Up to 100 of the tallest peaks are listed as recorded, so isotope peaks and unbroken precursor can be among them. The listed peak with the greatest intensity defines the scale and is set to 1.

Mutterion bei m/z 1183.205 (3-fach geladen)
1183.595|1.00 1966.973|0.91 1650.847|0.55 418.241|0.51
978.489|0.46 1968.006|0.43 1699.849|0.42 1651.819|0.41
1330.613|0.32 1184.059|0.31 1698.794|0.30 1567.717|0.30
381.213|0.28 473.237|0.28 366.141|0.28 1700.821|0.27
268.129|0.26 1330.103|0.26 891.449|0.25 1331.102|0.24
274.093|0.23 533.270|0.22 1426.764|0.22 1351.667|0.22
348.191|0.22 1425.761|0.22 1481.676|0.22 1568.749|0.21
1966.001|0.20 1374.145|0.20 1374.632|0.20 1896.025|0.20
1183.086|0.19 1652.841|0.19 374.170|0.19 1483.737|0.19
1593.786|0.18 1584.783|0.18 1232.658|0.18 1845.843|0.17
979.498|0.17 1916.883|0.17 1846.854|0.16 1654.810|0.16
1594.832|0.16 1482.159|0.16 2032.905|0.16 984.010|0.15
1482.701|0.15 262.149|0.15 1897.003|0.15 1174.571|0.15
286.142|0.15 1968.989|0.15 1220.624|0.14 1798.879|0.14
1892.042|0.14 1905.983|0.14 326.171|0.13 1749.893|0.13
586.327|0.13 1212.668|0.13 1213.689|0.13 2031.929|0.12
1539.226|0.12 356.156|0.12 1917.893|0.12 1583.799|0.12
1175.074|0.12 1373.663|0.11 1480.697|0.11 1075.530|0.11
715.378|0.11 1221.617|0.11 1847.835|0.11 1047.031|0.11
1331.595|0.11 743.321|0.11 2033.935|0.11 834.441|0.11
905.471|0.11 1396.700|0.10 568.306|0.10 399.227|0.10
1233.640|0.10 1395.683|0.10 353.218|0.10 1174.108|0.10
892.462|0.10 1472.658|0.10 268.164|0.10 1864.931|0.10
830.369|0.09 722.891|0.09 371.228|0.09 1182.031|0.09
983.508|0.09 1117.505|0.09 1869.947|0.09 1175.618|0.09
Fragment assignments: y2 +SR (262.149), y4 +GV (418.241), y5 +D (533.270), y8 +STL (834.441), y9 +G (891.449), y10 +S (978.489), y11 +K(+114.04) (1220.624), y12 +M (1351.667), y13 +E (1480.697), y14 +S (1567.717), y15 +M (1698.794), y16 +F (1845.843), y17 +A (1916.883), y18 +D (2031.929), y24++ (1330.103), y27++ +SES (1481.676), b4 (374.170), b5 +V (473.237), b6 +L (586.327), y27-H2O++ (1472.658), b4-H2O (356.156), b6-H2O (568.306), int. LDG (286.142), y10 M+1 (979.498), y11 M+1 (1221.617), y24++ M+1 (1330.613), y16 M+1 (1846.854), y17 M+1 (1917.893)
Sequence: ASSQVLSESPSQDSLDAFMSEMK(+114.04)SGSTLDGVSR (90%)
Modifications: a diglycine remnant of ubiquitin on K23
Formula: C144H235N41O59S2
Calculated mass: 3546.6090 Da
Matched intensity: 29%
Bond coverage: 18 of 32
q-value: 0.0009
Protein: Kanadaptin (SLC4A1AP, Q9BWU0)
Taxon: Homo sapiens
Measured neutral mass: 3546.593 Da
Stretches of unproven order: A1-Q4, S7-S9, P10-L15, S26-L28, G30-V31, S32-R33

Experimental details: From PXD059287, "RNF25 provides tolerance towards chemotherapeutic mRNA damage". Biological source: Homo sapiens. Sample conditions: strain: HAP1; material: cells; dose: 5 µM; time: 4 hours; extract: diGly (ubiquitin remnant) peptide enrichment. Digest: trypsin. The mass spectrometer used was Q Exactive Plus, with HCD as the fragmentation method.